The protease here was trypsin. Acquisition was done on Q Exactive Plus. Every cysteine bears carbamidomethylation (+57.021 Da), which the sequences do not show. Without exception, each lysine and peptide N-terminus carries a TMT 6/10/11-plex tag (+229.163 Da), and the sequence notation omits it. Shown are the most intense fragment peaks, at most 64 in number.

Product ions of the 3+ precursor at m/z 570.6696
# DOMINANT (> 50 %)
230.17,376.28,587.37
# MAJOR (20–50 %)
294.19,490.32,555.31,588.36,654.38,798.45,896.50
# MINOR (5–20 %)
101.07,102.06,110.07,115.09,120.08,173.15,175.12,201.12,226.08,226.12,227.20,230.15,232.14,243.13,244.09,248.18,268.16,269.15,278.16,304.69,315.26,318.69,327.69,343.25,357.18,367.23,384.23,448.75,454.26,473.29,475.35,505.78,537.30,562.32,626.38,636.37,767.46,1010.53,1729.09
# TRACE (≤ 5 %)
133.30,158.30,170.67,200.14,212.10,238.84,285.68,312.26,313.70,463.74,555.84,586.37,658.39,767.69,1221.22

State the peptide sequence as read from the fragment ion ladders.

The precursor has m/z 570.6696 and charge 3+, which gives a neutral mass of 1708.987 Da.

Reading the y ions from the C-terminus, with water plus a proton (19.018) as the start:
y1 376.28: +357.26 = K(+229.16)
y2 490.32: +114.04 = N
y3 587.37: +97.05 = P
MH+ - last y ion: 1122.62 = a gap that this step does not resolve

Reading from the N-terminal end, the b series starts at a proton (1.007):
b1 367.23: +366.22 = H with the terminal +229.16
b2 454.26: +87.03 = S
b3 555.31: +101.05 = T
b4 654.38: +99.07 = V
b5 767.46: +113.08 = L/I
b6 896.50: +129.04 = E
b7 1010.53: +114.03 = N

From b 1010.53, y 587.37 and the neutral mass: 113.10 = L/I

The spectrum is assigned to HSTVLENLPNK, calculated mass 1708.988 Da. The ladders do not distinguish L from I.

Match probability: 0.99
Marked peaks:
y_3 587.37
whole tag 230.17
y_1 376.28
b_4 654.38
y_2 490.32
b_3 555.31
y_3^2 294.19
b_6 896.50
b_4^2 327.69
b_5 767.46
imm H 110.07
b_5^2 384.23
b_1 367.23
b_7 1010.53
b_6^2 448.75
b_8^2 562.32
internal LE 243.13
imm E 102.06
b_7^2 505.78
b_4-H2O^2 318.69
b_3-H2O 537.30
b_3-H2O^2 269.15
y_2-NH3 473.29
b_2 454.26
b_3^2 278.16
internal LEN 357.18
internal EN-H2O 226.08
b_4-H2O 636.37
internal EN 244.09
a_4 626.38
internal TV 201.12
y_3-NH3^2 285.68